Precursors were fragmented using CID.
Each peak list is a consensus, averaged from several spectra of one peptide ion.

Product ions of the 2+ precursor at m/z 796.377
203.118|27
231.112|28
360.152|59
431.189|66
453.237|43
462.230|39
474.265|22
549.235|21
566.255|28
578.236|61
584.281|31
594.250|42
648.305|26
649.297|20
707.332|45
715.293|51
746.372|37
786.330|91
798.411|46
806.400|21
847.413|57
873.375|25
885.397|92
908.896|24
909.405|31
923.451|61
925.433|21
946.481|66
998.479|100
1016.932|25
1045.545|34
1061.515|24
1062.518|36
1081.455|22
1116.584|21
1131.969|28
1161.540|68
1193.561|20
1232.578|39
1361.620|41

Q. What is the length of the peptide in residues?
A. Its length is 14 residues.

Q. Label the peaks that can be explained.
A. y5 578.236, y6 +H 715.293, y7 +A 786.330, y8 +V 885.397, y9 +L 998.479, y10 +Y 1161.540, y11 +A 1232.578, y12 +E 1361.620, b2 +MV 231.112, b3 +E 360.152, b4 +A 431.189, b5 +Y 594.250, b6 +L 707.332, b7 +V 806.400, a2 203.118, a5 566.255

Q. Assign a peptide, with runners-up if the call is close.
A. MVEAYLVAHPDEFA [99%]

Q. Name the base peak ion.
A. That's y9 at m/z 998.479, in other words the last 9 residues (LVAHPDEFA), charge 1+.

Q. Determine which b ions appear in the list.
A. b2, b3, b4, b5, b6 and b7.